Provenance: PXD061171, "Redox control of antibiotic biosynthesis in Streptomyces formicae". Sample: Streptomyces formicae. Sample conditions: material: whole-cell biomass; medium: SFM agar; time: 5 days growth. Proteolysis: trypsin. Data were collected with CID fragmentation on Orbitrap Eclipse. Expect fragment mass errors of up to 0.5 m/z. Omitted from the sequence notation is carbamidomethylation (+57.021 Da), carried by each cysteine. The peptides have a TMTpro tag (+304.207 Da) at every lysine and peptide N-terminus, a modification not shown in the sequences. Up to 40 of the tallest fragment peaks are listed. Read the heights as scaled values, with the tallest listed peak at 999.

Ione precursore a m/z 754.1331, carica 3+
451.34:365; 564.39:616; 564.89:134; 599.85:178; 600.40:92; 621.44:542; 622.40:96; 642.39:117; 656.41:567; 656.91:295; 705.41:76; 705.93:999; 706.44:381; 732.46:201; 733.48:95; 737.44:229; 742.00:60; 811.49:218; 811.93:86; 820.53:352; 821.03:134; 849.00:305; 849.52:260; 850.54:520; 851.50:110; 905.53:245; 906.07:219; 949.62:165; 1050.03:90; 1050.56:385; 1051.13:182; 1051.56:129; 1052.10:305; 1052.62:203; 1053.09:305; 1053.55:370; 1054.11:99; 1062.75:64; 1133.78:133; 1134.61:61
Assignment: KQFDALVTQGIK, probability 99%
Mods: only the fixed ones
Molecular formula: C85[13C]21H177N19[15N]6O27
Theoretical neutral mass: 2259.3772 Da
Mass error: +0.1 ppm
Explained intensity: 61%
Protein: L-arabinose-binding periplasmic protein AraF (KY5_6183, A0A291QHL6)
Precursor neutral mass: 2259.377 Da
Fragment matches:
ion	m/z
y1+	451.34
y2+	564.39
b5++	599.85
y3+	621.44
y3+ isotope	622.40
b6++	656.41
b7++	705.93
y4-NH3+	732.46
y4-NH3+ isotope	733.48
b1+	737.44
b9-H2O++	811.49
b9++	820.53
b10++	849.00
y5+	850.54
y5+ isotope	851.50
b11++	905.53
y6+	949.62
y7+	1062.75
y8+	1133.78
y8+ isotope	1134.61